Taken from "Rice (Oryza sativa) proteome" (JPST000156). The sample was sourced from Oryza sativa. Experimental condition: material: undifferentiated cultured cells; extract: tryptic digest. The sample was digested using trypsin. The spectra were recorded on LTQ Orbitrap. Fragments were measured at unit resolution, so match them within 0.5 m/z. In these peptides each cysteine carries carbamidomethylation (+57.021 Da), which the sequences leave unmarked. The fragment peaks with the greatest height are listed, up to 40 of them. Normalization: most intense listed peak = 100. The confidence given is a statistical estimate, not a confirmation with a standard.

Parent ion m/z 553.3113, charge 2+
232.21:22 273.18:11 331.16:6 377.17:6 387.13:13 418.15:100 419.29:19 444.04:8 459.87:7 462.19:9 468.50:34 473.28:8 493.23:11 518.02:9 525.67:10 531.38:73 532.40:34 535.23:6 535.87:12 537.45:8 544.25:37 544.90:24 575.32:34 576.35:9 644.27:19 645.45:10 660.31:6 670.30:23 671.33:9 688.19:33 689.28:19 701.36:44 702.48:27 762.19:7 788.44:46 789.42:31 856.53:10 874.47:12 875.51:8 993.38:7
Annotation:
232.21 y2
377.17 a4
387.13 b4-H2O
418.15 y3
419.29 y3 isotope
444.04 b5-H2O
462.19 b5
468.50 y8 2+
531.38 y4
532.40 y4 isotope
544.25 prec-H2O 2+
575.32 b6
576.35 b6 isotope
644.27 y5
645.45 y5 isotope
660.31 a7
670.30 b7-H2O
671.33 b7-H2O isotope
688.19 b7
689.28 b7 isotope
701.36 y6
788.44 y7
856.53 b8-H2O
874.47 b8
875.51 b8 isotope
Plausible peptides:
1) LGFSGLLWGR (prob. 99%)
Molecular formula: C53H80N14O12
Error: +0.0 ppm
Cleavages seen: 7 of 9
Order taken from the database: L1-G2, G9-R10